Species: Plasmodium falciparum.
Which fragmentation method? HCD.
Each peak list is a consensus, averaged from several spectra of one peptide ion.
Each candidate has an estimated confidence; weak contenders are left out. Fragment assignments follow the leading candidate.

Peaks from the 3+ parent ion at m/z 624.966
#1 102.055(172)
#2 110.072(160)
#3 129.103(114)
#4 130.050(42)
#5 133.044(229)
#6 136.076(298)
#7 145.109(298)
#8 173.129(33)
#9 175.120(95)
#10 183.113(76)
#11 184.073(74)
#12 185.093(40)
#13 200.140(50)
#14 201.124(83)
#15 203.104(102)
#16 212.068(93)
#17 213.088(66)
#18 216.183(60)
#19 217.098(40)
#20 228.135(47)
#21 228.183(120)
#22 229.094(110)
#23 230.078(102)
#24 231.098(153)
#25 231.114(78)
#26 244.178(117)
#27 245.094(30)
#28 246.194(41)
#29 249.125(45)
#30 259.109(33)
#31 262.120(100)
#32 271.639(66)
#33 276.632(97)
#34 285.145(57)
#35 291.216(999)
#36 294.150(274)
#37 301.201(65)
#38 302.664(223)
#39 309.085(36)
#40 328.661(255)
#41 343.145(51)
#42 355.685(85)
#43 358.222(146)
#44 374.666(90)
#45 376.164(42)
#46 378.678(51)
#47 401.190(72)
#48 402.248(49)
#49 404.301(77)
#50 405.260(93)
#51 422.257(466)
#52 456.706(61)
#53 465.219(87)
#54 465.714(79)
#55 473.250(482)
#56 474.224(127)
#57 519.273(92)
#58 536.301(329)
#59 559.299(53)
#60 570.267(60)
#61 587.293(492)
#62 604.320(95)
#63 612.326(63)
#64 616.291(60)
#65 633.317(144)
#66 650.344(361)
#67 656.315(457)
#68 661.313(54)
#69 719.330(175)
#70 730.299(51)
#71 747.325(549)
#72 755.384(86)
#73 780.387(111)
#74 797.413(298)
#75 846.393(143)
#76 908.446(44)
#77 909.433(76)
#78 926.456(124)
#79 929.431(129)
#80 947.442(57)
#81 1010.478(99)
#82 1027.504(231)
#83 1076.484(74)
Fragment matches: 291.216 (y1) | 422.257 (y2) | 536.301 (y3) | 650.344 (y4) | 797.413 (y5) | 926.456 (y6) | 1027.504 (y7) | 244.178 (b1) | 358.222 (b2) | 473.250 (b3) | 587.293 (b4) | 747.325 (b5) | 846.393 (b6) | 947.442 (b7) | 1076.484 (b8) | 519.273 (y3-NH3) | 633.317 (y4-NH3) | 780.387 (y5-NH3) | 908.446 (y6-H2O) | 909.433 (y6-NH3) | 1010.478 (y7-NH3) | 570.267 (b4-NH3) | 730.299 (b5-NH3) | 929.431 (b7-H2O) | 216.183 (a1) | 559.299 (a4) | 719.330 (a5) | 173.129 (int(VT-CO)) | 183.113 (int(VT-H2O)) | 201.124 (int(VT)) | 203.104 (int(TE-CO)) | 213.088 (int(TE-H2O)) | 229.094 (int(NN)) | 230.078 (int(ND)) | 231.098 (int(TE)) | 262.120 (int(FN)) | 376.164 (int(FNN)) | 102.055 (Imm-E) | 133.044 (Imm-C(cam)) | 145.109 (intact tag)
Call: [iTRAQ4plex]-VNDNC[Carbamidomethyl]VTEFNNMK[iTRAQ4plex] [99%]
Modifications: an iTRAQ 4-plex tag on the N-terminus, carbamidomethylation on C5 and an iTRAQ 4-plex tag on K13
Share of listed intensity explained: 64%
Species: Plasmodium falciparum
Stretches of unproven order: none